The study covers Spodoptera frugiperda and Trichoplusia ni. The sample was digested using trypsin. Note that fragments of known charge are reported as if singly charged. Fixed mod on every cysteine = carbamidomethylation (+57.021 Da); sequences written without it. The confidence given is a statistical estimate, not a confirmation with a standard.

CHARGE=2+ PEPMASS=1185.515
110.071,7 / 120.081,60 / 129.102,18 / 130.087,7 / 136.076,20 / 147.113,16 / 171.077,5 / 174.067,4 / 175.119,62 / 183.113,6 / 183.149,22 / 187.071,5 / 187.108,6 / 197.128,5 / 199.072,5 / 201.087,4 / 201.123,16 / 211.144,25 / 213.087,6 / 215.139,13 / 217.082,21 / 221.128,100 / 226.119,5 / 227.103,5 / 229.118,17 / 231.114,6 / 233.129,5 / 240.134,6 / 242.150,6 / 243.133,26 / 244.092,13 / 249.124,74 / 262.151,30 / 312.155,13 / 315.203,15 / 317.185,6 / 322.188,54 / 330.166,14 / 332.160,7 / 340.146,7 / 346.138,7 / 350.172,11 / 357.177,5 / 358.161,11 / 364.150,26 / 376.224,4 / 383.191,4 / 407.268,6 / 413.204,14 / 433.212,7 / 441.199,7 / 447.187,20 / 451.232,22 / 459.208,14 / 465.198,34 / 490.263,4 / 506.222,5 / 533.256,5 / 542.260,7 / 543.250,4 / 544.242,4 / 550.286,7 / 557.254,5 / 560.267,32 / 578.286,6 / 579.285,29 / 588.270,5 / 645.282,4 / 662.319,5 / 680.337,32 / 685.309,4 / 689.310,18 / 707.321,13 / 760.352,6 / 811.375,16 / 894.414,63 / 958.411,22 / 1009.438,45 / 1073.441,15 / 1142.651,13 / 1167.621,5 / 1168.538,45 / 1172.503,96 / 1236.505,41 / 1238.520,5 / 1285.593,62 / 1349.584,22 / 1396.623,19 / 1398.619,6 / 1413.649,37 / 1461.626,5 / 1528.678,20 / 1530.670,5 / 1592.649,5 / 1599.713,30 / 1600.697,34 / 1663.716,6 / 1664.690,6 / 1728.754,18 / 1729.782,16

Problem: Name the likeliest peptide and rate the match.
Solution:
  TFTDLEADQLYDM(+15.99)MTQEFR, probability 95%

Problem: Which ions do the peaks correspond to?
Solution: 175.119 -> y1 +R, 322.188 -> y2 +F, 451.232 -> y3 +E, 579.285 -> y4 +Q, 680.337 -> y5 +T, 811.375 -> y6 +M, 958.411 -> y7 +M(+15.99), 1073.441 -> y8 +D, 1236.505 -> y9 +Y, 1349.584 -> y10 +L, 1592.649 -> y12 +DQ, 1663.716 -> y13 +A, 249.124 -> b2 +TF, 350.172 -> b3 +T, 465.198 -> b4 +D, 578.286 -> b5 +L, 707.321 -> b6 +E, 433.212 -> y3-H2O, 662.319 -> y5-H2O, 894.414 -> y7-CH4SO, 1009.438 -> y8-CH4SO, 1172.503 -> y9-CH4SO, 1285.593 -> y10-CH4SO, 1413.649 -> y11-CH4SO, 1528.678 -> y12-CH4SO, 1599.713 -> y13-CH4SO, 1728.754 -> y14-CH4SO, 231.114 -> b2-H2O, 332.160 -> b3-H2O, 447.187 -> b4-H2O, 560.267 -> b5-H2O, 689.310 -> b6-H2O, 760.352 -> b7-H2O, 221.128 -> a2, 550.286 -> a5, 187.071 -> int AD, 199.072 -> int TD-H2O, 201.087 -> int EA, 201.123 -> int DL-CO, 215.139 -> int LE-CO, 217.082 -> int TD, 229.118 -> int DL, 242.150 -> int QL, 243.133 -> int LE, 244.092 -> int DQ, 312.155 -> int TDL-H2O, 330.166 -> int TDL, 346.138 -> int FTD-H2O, 357.177 -> int DQL, 358.161 -> int DLE, 364.150 -> int FTD, 459.208 -> int TDLE, 506.222 -> int TQEF, 120.081 -> imm. F, 136.076 -> imm. Y